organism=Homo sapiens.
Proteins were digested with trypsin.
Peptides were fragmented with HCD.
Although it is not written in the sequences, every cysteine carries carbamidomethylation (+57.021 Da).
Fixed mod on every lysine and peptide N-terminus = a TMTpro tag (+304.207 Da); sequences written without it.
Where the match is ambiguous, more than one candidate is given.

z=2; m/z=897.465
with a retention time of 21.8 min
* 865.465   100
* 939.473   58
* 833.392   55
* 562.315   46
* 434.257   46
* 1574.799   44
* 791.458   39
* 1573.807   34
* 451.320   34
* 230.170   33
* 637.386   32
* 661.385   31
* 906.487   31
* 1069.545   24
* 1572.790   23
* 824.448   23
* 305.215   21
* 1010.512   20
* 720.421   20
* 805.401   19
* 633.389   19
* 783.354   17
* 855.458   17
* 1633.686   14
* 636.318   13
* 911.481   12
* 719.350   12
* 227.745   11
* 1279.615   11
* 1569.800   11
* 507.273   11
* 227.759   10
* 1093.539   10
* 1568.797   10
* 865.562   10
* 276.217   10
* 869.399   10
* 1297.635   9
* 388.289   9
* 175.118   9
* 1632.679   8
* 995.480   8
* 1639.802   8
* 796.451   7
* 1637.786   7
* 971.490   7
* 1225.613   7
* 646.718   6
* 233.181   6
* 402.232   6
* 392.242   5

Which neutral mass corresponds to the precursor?
Multiplying (m/z − 1.00728) by 2 gives a neutral mass of 1792.915 Da.

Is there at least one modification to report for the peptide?
Yes, list oxidation on M7.

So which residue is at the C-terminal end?
The residue is lysine (K).

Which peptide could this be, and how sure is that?
EQVYDAM[Oxidation]GEK (very strong)

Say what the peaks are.
305.215 [cleaved tag] | 434.257 [b1] | 451.320 [y1] | 562.315 [b2] | 633.389 [a3] | 637.386 [y3] | 661.385 [b3] | 720.421 [y4-CH4SO] | 791.458 [y5-CH4SO] | 796.451 [a4] | 824.448 [b4] | 855.458 [y5] | 865.465 [precursor-CH4SO++] | 906.487 [y6-CH4SO] | 911.481 [a5] | 939.473 [b5] | 1010.512 [b6] | 1069.545 [y7-CH4SO] | 1279.615 [b9-CH4SO]

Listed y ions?
y1, y3 and y5.

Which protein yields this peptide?
Nuclear autoantigenic sperm protein (NASP, P49321), residues 145 to 154.